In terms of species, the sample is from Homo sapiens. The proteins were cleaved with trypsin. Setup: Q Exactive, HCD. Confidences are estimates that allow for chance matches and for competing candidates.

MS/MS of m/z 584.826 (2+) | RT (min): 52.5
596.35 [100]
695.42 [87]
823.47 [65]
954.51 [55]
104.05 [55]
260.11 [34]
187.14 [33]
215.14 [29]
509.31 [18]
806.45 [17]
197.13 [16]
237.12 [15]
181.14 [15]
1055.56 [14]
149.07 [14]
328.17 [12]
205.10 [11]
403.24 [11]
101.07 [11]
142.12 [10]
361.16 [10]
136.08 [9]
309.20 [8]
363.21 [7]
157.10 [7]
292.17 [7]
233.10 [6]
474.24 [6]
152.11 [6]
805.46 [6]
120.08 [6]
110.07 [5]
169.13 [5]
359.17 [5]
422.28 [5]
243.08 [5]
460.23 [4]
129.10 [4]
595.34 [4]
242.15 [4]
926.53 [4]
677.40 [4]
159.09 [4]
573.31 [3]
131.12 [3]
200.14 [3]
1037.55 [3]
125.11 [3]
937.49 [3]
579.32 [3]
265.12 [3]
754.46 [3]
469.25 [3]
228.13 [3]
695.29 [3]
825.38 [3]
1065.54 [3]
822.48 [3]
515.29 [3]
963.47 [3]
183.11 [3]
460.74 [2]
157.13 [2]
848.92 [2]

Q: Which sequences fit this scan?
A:
1) LTMQVSSLQR[Label:13C(6)]	firm, 99%

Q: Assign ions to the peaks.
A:
181.14	y_1
309.20	y_2
422.28	y_3
509.31	y_4
596.35	y_5
695.42	y_6
823.47	y_7
954.51	y_8
1055.56	y_9
215.14	b_2
474.24	b_4
573.31	b_5
292.17	y_2-NH3
579.32	y_5-NH3
677.40	y_6-H2O
805.46	y_7-H2O
806.45	y_7-NH3
403.24	y_7-H2O^2
937.49	y_8-NH3
469.25	y_8-NH3^2
1037.55	y_9-H2O
197.13	b_2-H2O
328.17	b_3-H2O
187.14	a_2
200.14	int. QV-CO
205.10	int. TM-CO
228.13	int. QV
233.10	int. TM
242.15	int. LQ
260.11	int. MQ
359.17	int. MQV
361.16	int. TMQ
101.07	Q immonium
104.05	M immonium

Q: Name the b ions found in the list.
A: b2, b4 and b5.

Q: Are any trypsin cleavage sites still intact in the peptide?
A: No missed cleavages.

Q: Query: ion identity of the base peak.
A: m/z 596.35 represents y_5, namely the last 5 residues (SSLQR), charge 1+.

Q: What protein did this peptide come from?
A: Protein DEK (DEK, P35659), residues 66 to 75.